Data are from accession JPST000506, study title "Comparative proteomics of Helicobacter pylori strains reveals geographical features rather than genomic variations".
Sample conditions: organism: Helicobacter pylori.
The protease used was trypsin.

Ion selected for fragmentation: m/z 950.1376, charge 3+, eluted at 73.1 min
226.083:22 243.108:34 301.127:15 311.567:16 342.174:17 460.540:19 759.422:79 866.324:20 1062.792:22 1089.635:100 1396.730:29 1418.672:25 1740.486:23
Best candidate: NQVQNAQNQANNYGSQPILSQYVAAK [uncertain, 60%]; other [uncertain, 40%]
Observed mass: 2847.391 Da
Matched peaks:
226.083 b(2)-NH3
243.108 b(2)
342.174 b(3)
1089.635 y(10)